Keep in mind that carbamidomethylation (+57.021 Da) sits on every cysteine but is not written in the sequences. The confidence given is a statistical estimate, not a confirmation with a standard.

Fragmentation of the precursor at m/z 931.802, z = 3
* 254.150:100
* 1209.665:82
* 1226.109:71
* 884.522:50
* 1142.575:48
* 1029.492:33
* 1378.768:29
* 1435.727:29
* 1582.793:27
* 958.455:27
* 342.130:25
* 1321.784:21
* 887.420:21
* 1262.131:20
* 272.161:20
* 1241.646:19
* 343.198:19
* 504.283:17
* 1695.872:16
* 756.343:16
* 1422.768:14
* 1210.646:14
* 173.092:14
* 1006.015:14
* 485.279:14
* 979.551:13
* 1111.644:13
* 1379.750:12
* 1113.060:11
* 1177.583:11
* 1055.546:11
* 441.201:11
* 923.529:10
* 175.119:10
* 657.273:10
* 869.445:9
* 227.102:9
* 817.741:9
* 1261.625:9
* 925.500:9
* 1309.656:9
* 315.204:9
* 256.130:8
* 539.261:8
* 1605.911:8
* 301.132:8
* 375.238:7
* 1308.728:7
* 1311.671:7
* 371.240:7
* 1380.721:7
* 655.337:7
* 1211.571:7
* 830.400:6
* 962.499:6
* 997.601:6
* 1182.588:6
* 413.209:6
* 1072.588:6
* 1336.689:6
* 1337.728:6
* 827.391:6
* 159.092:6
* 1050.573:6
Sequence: ATVAPEDVSEVIFGHVLAAGCGQNPVR
Confidence: very high, 99%
PTMs: only the fixed ones
Formula: C121H193N35O39S
Calculated mass: 2792.3916 Da
Matched intensity: 58%
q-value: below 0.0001
Protein match: Acetyl-CoA acetyltransferase, cytosolic (ACAT2, Q9BWD1)
Residues the ladder does not order: A1-T2, E10-V11, G14-H15, C21-Q23, P25-V26
Ion assignments:
* 254.150:100 "b3-H2O+"
* 1209.665:82 "n/a"
* 1226.109:71 "y23++"
* 884.522:50 "n/a"
* 1142.575:48 "y11+"
* 1029.492:33 "y10+"
* 1378.768:29 "n/a"
* 1435.727:29 "y14+"
* 1582.793:27 "y15+"
* 958.455:27 "y9+"
* 342.130:25 "internal PED"
* 1321.784:21 "n/a"
* 887.420:21 "y8+"
* 1262.131:20 "y24++ M+1"
* 272.161:20 "b3+"
* 1241.646:19 "y12+"
* 343.198:19 "b4+"
* 504.283:17 "n/a"
* 1695.872:16 "y16+"
* 756.343:16 "n/a"
* 1422.768:14 "n/a"
* 1210.646:14 "n/a"
* 173.092:14 "b2+"
* 1006.015:14 "y19++"
* 485.279:14 "y4+"
* 979.551:13 "n/a"
* 1111.644:13 "n/a"
* 1379.750:12 "n/a"
* 1113.060:11 "y21++"
* 1177.583:11 "y22++"
* 1055.546:11 "y20++"
* 441.201:11 "internal PEDV"
* 923.529:10 "n/a"
* 175.119:10 "y1+"
* 657.273:10 "internal PEDVSE"
* 869.445:9 "n/a"
* 227.102:9 "internal PE"
* 817.741:9 "n/a"
* 1261.625:9 "y24++"
* 925.500:9 "n/a"
* 1309.656:9 "n/a"
* 315.204:9 "a4+"
* 256.130:8 "n/a"
* 539.261:8 "n/a"
* 1605.911:8 "n/a"
* 301.132:8 "n/a"
* 375.238:7 "n/a"
* 1308.728:7 "n/a"
* 1311.671:7 "n/a"
* 371.240:7 "y3+"
* 1380.721:7 "n/a"
* 655.337:7 "n/a"
* 1211.571:7 "n/a"
* 830.400:6 "y7+"
* 962.499:6 "y18++"
* 997.601:6 "n/a"
* 1182.588:6 "n/a"
* 413.209:6 "n/a"
* 1072.588:6 "n/a"
* 1336.689:6 "n/a"
* 1337.728:6 "n/a"
* 827.391:6 "n/a"
* 159.092:6 "n/a"
* 1050.573:6 "n/a"
Probably mixed in: KEGGLGPLNIPLLADVTR (2+), giving y3+ 375.238, y8+ 884.522, y9+ 997.601, y10+ 1111.644, y12+ 1321.784

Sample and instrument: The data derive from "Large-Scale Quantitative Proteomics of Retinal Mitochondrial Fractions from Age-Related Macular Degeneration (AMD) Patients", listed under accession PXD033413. Sample species: Homo sapiens. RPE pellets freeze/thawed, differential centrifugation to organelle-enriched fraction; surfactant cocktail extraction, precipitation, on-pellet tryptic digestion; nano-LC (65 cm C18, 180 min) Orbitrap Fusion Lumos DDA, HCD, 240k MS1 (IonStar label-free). The sample: material: retinal pigment epithelium, organelle-enriched fraction; clinical group: early AMD (Minnesota Grading System stage 2). The peptides come from proteins digested with trypsin. Mass spectrometer: Orbitrap Fusion Lumos.